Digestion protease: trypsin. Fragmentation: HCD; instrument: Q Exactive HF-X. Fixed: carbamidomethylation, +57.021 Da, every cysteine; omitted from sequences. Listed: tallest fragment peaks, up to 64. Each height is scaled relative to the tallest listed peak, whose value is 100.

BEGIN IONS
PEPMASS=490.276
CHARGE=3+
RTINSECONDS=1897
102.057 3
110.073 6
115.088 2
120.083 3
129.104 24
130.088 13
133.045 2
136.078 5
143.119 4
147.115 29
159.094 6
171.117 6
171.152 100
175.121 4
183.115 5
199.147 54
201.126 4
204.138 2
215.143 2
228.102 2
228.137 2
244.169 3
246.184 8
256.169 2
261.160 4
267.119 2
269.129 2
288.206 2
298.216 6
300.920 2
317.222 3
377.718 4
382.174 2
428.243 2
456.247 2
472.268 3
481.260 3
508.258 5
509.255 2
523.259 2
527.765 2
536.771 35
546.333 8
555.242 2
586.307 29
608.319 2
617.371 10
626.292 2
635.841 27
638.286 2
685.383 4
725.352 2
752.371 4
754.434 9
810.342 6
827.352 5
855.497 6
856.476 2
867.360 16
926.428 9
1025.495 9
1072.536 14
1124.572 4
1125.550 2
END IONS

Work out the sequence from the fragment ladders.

The neutral mass of the precursor (m/z 490.276, 3+) is 1467.806 Da.

y ladder as read from the C-terminus, with water plus a proton (19.018) as the base:
y1 147.115: +128.097 = K
y2 246.184: +99.069 = V
y3 317.222: +71.038 = A
y ion 546.333: +229.111 = possibly Q + T
y ion 617.371: +71.038 = A
y ion 754.434: +137.063 = H
y ion 1072.536: +318.102 = an unassigned stretch
MH+ minus the last y ion: 396.28 = an unassigned stretch

Here is the b series, read from the N-terminus and starting from a proton (1.007):
b2 199.147: +198.140 = maybe V + V
b3 298.216: +99.069 = V

Across the two ladders, b 298.216 to the complement of y 1072.536: 99.07 = V

So far the sequence reads [gap 198.140]VV[gap 318.102]HA[gap 229.111]AVK, with masses in place of the unread parts.

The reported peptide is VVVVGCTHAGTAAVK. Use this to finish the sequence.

198.140 = VV (calculated 198.137)
318.102 = GC(cam)T (calculated 318.100)
229.111 = GTA (calculated 229.106)
The peptide's calculated mass is 1467.787 Da.

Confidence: near certain
Assigned peaks:
| m/z | ion |
|---|---|
| 147.115 | y1 |
| 246.184 | y2 |
| 317.222 | y3 |
| 546.333 | y6 |
| 617.371 | y7 |
| 754.434 | y8 |
| 377.718 | y8++ |
| 428.243 | y9++ |
| 508.258 | y10++ |
| 1072.536 | y11 |
| 536.771 | y11++ |
| 586.307 | y12++ |
| 635.841 | y13++ |
| 199.147 | b2 |
| 298.216 | b3 |
| 129.104 | y1-H2O |
| 130.088 | y1-NH3 |
| 527.765 | y11-H2O++ |
| 171.152 | a2 |
| 256.169 | internal VVG |
| 110.073 | H immonium |
| 133.045 | C(cam) immonium |
Likely co-fragmented peptide: LGGDDFDNK/2 at m/z 490.73, with b2 171.117, b3 228.137, y2 261.160, y4 523.259, y5 638.286, y7 810.342, y8 867.360